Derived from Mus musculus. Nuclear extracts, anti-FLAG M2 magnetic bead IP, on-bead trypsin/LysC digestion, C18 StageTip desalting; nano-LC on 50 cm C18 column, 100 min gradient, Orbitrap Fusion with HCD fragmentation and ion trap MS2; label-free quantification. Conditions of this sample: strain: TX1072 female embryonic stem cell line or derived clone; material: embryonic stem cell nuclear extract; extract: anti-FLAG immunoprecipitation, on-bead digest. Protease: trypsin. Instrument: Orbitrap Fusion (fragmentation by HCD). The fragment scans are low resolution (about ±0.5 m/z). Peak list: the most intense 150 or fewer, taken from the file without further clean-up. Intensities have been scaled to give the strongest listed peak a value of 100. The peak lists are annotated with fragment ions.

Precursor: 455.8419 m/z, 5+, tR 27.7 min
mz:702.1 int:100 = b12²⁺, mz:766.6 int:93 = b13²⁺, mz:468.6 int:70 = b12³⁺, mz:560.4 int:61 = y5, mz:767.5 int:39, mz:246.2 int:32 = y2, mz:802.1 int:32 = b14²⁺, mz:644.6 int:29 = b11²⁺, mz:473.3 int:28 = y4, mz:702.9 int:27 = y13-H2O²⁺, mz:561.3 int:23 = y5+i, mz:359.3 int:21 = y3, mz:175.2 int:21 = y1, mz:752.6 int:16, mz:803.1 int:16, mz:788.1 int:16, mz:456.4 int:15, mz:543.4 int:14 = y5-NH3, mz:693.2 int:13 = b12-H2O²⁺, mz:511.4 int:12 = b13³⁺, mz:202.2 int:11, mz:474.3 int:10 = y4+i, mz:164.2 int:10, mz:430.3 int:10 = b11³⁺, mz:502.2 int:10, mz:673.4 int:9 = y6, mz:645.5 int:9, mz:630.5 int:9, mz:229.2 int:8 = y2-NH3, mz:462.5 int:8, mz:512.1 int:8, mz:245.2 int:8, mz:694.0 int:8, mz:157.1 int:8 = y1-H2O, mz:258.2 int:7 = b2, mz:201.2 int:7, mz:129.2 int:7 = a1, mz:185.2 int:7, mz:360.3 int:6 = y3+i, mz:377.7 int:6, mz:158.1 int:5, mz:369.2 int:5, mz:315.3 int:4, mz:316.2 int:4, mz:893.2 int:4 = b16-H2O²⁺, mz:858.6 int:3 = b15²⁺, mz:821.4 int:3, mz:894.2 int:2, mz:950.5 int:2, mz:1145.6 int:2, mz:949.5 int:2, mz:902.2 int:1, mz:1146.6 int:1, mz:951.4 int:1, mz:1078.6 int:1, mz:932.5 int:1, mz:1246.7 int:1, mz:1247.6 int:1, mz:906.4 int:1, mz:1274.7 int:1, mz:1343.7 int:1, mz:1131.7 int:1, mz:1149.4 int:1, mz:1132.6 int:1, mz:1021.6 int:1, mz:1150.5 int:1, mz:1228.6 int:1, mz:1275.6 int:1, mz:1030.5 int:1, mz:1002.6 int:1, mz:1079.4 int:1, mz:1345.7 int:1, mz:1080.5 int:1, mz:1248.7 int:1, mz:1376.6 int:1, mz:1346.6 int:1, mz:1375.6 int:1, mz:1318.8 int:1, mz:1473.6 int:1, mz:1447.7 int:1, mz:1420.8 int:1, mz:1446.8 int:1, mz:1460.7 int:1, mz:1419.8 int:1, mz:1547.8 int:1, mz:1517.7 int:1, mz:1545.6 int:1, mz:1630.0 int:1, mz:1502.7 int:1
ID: RTPVKDRFSAEDEALSNIAR [confident]
Molecular formula: C96H159N31O33
Calculated mass: 2274.1717 Da
Bonds covered: 10 of 19
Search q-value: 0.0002
Observed mass: 2274.173 Da